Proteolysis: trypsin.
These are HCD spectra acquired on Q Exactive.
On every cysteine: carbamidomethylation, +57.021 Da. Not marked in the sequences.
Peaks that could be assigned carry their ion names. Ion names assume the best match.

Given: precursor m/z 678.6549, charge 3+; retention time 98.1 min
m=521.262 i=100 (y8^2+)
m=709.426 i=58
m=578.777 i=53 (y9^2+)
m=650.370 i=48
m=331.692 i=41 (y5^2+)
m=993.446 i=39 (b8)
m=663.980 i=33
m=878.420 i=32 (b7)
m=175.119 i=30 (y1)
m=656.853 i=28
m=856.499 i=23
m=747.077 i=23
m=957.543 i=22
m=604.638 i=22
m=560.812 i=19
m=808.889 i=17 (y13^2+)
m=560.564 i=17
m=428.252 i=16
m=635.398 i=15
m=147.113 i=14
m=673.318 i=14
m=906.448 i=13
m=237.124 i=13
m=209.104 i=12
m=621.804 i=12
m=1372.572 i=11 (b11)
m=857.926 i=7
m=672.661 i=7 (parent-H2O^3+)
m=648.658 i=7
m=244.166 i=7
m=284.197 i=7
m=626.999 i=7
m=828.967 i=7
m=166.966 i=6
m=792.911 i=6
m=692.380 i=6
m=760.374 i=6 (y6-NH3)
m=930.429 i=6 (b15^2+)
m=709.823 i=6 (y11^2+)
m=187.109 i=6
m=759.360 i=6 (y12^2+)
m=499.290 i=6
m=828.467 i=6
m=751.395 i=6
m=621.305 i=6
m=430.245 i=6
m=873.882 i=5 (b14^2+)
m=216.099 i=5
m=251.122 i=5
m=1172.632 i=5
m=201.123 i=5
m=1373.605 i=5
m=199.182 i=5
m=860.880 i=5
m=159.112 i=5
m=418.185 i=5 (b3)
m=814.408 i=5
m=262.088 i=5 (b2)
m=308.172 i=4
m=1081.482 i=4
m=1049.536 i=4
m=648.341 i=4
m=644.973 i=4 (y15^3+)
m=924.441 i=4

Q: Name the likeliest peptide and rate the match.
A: {"TCRVVFDDTYDRSMLR": "99%"}